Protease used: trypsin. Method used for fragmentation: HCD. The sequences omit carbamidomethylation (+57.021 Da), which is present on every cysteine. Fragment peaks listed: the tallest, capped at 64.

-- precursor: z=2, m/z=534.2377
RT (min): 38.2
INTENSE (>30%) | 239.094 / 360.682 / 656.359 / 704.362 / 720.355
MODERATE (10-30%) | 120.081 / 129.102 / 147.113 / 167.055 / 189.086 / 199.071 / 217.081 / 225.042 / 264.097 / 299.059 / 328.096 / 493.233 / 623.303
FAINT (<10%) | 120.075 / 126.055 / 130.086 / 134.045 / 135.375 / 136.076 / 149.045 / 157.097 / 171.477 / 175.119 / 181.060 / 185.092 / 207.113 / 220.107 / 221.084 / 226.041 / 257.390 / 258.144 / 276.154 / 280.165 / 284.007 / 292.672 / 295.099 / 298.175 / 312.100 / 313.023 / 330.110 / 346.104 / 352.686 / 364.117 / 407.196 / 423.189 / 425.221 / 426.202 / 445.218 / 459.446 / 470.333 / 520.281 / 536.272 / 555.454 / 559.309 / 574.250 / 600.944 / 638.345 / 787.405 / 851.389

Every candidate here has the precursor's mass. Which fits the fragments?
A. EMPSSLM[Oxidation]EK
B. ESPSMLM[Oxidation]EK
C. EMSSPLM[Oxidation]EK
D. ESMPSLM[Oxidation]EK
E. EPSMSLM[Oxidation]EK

The answer is D, ESMPSLM[Oxidation]EK. Matched ions (b and y): 5 for A, 7 for B, 6 for C, 10 for D and 5 for E.

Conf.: firm
Peaks accounted for: 720.36 y6; 360.68 y6++; 656.36 y6-CH4SO; 623.30 y5; 199.07 b2-H2O; 129.10 y1-H2O; 147.11 y1; 217.08 b2; 189.09 a2; 298.18 internal-PSL; 276.15 y2; 423.19 y3; 536.27 y4; 559.31 y5-CH4SO; 330.11 b3-H2O; 851.39 y7; 258.14 y2-H2O; 426.20 y7++; 280.17 internal-PSL-H2O; 130.09 y1-NH3; 574.25 internal-PSLM[Oxidation]E